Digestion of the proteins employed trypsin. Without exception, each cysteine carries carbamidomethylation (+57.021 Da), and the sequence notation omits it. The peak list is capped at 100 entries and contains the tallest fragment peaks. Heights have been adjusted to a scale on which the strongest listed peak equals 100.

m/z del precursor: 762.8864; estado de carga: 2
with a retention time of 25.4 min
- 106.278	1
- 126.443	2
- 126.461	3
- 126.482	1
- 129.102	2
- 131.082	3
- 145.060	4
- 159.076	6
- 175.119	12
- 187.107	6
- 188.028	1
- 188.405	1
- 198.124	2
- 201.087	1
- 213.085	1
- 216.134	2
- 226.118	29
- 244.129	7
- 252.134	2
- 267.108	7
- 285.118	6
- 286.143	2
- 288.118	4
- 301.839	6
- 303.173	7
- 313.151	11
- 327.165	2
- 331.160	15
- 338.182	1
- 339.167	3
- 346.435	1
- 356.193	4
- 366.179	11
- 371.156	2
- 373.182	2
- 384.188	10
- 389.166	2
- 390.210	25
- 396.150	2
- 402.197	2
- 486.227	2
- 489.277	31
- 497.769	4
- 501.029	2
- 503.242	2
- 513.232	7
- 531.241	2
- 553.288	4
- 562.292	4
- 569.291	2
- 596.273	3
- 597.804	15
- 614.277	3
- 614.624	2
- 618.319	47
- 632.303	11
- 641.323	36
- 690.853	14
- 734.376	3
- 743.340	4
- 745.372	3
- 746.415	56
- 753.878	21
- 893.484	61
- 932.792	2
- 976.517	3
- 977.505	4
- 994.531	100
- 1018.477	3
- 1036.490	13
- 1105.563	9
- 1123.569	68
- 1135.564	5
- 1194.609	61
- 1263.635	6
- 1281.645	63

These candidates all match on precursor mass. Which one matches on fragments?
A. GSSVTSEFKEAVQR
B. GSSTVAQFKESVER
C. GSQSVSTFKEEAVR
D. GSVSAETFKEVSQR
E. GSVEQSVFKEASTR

Answer D: GSVSAETFKEVSQR.

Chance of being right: 99%
Identified fragments: [(994.531, "y8+"), (1123.569, "y9+"), (1281.645, "y11+"), (1194.609, "y10+"), (893.484, "y7+"), (746.415, "y6+"), (618.319, "y5+"), (641.323, "y11++"), (489.277, "y4+"), (226.118, "b3-H2O+"), (390.210, "y3+"), (753.878, "prec-H2O++"), (597.804, "y10++"), (331.160, "b4+"), (690.853, "y12++"), (1036.490, "b10+"), (175.119, "y1+"), (313.151, "b4-H2O+"), (384.188, "b5-H2O+"), (1105.563, "y9-H2O+"), (244.129, "b3+"), (303.173, "y2+"), (513.232, "b6-H2O+"), (187.107, "int. SV"), (159.076, "int. SA"), (1263.635, "y11-H2O+"), (1135.564, "b11+"), (562.292, "y9++"), (288.118, "int. SAE"), (977.505, "y8-NH3+"), (497.769, "y8++"), (553.288, "y9-H2O++"), (145.060, "b2+"), (1018.477, "b10-H2O+"), (614.277, "b7-H2O+"), (976.517, "y8-H2O+"), (131.082, "int. SA-CO"), (734.376, "y13++"), (531.241, "b6+"), (503.242, "a6+"), (373.182, "y3-NH3+"), (216.134, "a3+"), (402.197, "b5+"), (389.166, "int. SAET"), (201.087, "int. AE")]